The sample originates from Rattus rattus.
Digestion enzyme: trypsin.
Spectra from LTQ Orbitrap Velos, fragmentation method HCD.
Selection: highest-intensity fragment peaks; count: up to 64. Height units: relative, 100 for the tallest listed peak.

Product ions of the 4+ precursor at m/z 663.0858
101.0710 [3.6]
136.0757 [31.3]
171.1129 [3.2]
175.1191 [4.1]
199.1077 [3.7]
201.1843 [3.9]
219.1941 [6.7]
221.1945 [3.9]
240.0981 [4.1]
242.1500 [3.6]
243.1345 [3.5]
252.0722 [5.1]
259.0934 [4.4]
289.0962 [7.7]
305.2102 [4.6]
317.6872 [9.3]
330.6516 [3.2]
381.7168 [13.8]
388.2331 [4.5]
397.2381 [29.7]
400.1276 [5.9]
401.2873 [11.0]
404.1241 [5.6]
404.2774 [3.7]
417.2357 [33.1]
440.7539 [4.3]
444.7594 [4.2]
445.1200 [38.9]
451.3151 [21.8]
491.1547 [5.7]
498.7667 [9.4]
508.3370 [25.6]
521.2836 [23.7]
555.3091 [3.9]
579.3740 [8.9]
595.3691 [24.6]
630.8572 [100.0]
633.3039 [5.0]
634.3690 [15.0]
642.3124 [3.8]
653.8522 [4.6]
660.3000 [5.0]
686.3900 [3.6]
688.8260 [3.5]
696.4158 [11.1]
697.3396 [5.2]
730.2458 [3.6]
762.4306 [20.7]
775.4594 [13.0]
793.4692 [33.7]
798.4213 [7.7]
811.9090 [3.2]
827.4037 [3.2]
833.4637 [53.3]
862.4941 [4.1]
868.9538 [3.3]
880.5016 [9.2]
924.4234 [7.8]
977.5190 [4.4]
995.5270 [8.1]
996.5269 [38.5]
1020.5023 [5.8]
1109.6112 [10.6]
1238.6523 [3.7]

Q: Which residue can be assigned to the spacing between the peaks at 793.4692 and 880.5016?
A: Gap: 87.0324 | Match: serine (S) | Residue mass: 87.0320

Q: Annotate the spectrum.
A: 451.3151: y1 +K[iTRAQ8plex] | 508.3370: y2 +G | 595.3691: y3 +S | 696.4158: y4 +T | 793.4692: y5 +P | 397.2381: y5(2+) | 880.5016: y6 +S | 440.7539: y6(2+) | 995.5270: y7 +D | 642.3124: y9(2+) +C[Carbamidomethyl]Q | 827.4037: y12(2+) +IEQ | 521.2836: b2 +[iTRAQ8plex]-SE | 634.3690: b3 +L | 762.4306: b4 +Q | 833.4637: b5 +A | 996.5269: b6 +Y | 1109.6112: b7 +I | 1238.6523: b8 +E | 775.4594: y5-H2O | 388.2331: y5-H2O(2+) | 862.4941: y6-H2O | 977.5190: y7-H2O | 633.3039: y9-H2O(2+) | 697.3396: y10-H2O(2+) | 171.1129: PT-CO internal | 199.1077: PT internal | 242.1500: LQ internal | 243.1345: EL internal | 289.0962: QC[Carbamidomethyl] internal | 404.1241: C[Carbamidomethyl]QD internal | 491.1547: C[Carbamidomethyl]QDS internal | 101.0710: immonium Q | 136.0757: immonium Y | 305.2102: intact tag

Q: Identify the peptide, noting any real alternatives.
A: [iTRAQ8plex]-SELQAYIEQC[Carbamidomethyl]QDSPTSGK[iTRAQ8plex] (99%)